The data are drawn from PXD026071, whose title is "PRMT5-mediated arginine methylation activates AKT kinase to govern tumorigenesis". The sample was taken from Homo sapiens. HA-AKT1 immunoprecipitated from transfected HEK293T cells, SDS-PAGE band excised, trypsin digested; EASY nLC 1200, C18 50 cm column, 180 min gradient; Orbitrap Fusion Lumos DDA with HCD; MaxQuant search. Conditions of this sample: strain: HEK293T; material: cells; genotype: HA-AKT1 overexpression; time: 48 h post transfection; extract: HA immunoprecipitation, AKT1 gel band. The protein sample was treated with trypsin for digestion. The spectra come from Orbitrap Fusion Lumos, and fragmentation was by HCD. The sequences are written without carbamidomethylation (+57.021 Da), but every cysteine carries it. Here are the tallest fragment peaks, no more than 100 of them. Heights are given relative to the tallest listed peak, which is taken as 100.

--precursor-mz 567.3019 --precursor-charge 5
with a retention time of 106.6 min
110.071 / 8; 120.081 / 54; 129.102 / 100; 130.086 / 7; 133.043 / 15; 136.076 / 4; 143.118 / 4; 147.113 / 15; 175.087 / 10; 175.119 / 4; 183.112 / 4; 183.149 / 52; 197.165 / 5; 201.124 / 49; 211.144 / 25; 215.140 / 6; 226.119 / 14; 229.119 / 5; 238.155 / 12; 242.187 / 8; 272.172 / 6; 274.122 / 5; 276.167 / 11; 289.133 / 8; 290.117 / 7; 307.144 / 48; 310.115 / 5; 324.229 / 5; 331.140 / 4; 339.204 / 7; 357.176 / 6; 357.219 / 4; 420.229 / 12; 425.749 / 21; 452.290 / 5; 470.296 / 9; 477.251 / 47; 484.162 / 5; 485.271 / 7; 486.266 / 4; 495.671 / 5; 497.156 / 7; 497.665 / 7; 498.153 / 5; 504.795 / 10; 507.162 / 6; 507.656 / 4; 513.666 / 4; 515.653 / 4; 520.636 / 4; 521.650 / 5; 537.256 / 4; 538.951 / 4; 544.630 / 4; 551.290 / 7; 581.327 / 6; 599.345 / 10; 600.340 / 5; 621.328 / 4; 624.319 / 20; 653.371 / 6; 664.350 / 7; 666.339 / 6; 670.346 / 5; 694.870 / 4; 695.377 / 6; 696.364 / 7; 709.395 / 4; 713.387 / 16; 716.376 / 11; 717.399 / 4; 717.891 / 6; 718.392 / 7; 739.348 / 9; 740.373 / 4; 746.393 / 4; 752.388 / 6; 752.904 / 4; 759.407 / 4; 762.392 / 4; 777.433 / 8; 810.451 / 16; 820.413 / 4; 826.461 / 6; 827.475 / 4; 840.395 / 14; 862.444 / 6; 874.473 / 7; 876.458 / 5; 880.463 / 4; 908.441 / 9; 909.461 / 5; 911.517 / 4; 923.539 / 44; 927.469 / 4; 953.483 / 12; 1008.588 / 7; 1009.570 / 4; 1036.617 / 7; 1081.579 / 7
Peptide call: DIKLENLM(+15.99)LDKDGHIKITDFGLCK, 50% / DLKLENLM(+15.99)LDKDGHIKITDFGLCK, 50%
Mass alone cannot separate the I and L versions.
Peak annotations for the first candidate: [(147.113, "y1"), (307.144, "y2"), (420.229, "y3"), (477.251, "y4"), (624.319, "y5"), (739.348, "y6"), (840.395, "y7"), (953.483, "y8"), (1081.579, "y9"), (694.870, "y12^2"), (752.388, "y13^2"), (544.630, "y14^3"), (229.119, "b2"), (357.219, "b3"), (470.296, "b4"), (599.345, "b5"), (713.387, "b6"), (826.461, "b7"), (876.458, "b15^2"), (129.102, "y1-18"), (130.086, "y1-17"), (289.133, "y2-18"), (290.117, "y2-17"), (339.204, "b3-18"), (452.290, "b4-18"), (581.327, "b5-18"), (695.377, "b6-18"), (696.364, "b6-17"), (201.124, "a2"), (310.115, "int DGH"), (357.176, "int LEN"), (485.271, "int KLEN"), (110.071, "H immonium"), (120.081, "F immonium"), (133.043, "C(cam) immonium")]